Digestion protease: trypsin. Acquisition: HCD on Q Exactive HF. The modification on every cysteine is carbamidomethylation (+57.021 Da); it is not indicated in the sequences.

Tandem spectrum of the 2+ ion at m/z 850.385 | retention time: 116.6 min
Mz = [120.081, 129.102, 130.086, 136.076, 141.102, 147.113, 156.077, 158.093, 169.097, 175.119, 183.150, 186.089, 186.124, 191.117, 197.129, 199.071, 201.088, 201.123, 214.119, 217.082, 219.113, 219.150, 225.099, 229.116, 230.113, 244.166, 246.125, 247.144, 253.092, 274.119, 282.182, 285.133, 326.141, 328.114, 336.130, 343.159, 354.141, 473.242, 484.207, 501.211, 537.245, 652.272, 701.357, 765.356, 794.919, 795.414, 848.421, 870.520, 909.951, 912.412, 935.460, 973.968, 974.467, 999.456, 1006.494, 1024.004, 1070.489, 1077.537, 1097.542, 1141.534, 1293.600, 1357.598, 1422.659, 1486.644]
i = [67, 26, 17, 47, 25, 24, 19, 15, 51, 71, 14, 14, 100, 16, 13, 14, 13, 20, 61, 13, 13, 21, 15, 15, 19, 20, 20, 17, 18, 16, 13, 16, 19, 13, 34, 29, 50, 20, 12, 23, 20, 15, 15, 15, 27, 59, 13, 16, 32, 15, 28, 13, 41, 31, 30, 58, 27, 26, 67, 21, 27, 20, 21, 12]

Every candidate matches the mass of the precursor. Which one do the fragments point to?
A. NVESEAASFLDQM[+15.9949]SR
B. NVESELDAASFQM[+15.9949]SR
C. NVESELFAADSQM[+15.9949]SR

Choice A (NVESEAASFLDQM[+15.9949]SR). Matched b and y ions stand at 11 for A, 7 for B and 7 for C.

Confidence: 99%
Peak annotations: 120.081: imm(F), 158.093: y1-NH3, 175.119: y1, 186.124: a2, 214.119: b2, 230.113: internal AAS, 343.159: b3, 537.245: y4, 652.272: y5, 701.357: y6-CH4SO, 765.356: y6, 848.421: y7-CH4SO, 935.460: y8-CH4SO, 999.456: y8, 1006.494: y9-CH4SO, 1070.489: y9, 1077.537: y10-CH4SO, 1141.534: y10, 1293.600: y12-CH4SO, 1357.598: y12, 1486.644: y13